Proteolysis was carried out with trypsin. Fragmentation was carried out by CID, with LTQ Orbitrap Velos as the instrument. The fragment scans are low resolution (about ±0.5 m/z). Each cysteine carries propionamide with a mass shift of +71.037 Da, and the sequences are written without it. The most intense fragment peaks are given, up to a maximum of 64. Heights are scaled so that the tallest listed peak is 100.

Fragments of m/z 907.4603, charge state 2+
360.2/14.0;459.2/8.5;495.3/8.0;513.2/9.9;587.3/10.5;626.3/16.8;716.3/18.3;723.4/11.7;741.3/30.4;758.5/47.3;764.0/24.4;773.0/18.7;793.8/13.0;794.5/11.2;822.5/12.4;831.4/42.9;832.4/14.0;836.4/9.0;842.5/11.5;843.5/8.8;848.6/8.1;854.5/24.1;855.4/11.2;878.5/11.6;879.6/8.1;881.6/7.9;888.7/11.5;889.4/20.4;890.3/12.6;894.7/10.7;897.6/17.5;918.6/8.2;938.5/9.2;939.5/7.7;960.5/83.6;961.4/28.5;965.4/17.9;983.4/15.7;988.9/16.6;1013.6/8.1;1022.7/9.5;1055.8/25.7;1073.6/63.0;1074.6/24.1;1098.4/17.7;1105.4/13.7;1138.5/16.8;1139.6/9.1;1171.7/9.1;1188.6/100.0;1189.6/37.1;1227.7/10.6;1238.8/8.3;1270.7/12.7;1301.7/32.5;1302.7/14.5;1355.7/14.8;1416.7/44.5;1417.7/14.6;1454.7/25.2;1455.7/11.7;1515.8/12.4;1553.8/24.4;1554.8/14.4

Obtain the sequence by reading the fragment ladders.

The 2+ precursor at m/z 907.4603 corresponds to a neutral mass of 1812.906 Da.

Stepping through the y ions from the C-terminus, beginning from water plus a proton (19.018):
y? 360.2: +341.2 = an unread stretch
y? 459.2: +99.0 = V
y? 587.3: +128.1 = K/Q
y? 716.3: +129.0 = E
y? 831.4: +115.1 = D
y? 960.5: +129.1 = E
y? 1073.6: +113.1 = L/I
y? 1188.6: +115.0 = D
y? 1301.7: +113.1 = L/I
y? 1416.7: +115.0 = D
The whole peptide (MH+) lies 397.2 above the last y ion, matching an unread stretch

b series, read from the N-terminus, starting from a proton (1.007):
b? 513.2: +512.2 = an unread stretch
b? 626.3: +113.1 = L/I
b? 741.3: +115.0 = D
b? 854.5: +113.2 = L/I
b? 983.4: +128.9 = E
b? 1098.4: +115.0 = D
b? 1227.7: +129.3 = E
b? 1355.7: +128.0 = K/Q
b? 1454.7: +99.0 = V
b? 1553.8: +99.1 = V
Remainder from the last b ion to MH+ minus water: 242.1 = possibly E + L/I, or K/Q + N (order not shown)

The steps fix {397.2}DLDLEDE(K/Q)VV{242.1}, where a mass stands for residues that they leave open. Each L may be isoleucine.

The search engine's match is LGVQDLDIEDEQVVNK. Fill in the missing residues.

- LGVQ: calculated 397.233, observed 397.2
- NK: calculated 242.138, observed 242.1
Calculated mass 1812.911 Da; observed 1812.906 Da.

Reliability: high
Peaks accounted for: 360.2 (y3); 459.2 (y4); 495.3 (b5-H2O); 513.2 (b5); 587.3 (y5); 626.3 (b6); 716.3 (y6); 723.4 (b7-H2O); 741.3 (b7); 773.0 (y13^2); 822.5 (y14^2); 831.4 (y7); 832.4 (y7+i); 836.4 (b8-H2O); 854.5 (b8); 855.4 (b8+i); 960.5 (y8); 961.4 (y8+i); 983.4 (b9); 1073.6 (y9); 1074.6 (y9+i); 1098.4 (b10); 1188.6 (y10); 1189.6 (y10+i); 1227.7 (b11); 1301.7 (y11); 1302.7 (y11+i); 1355.7 (b12); 1416.7 (y12); 1417.7 (y12+i); 1454.7 (b13); 1455.7 (b13+i); 1553.8 (b14); 1554.8 (b14+i)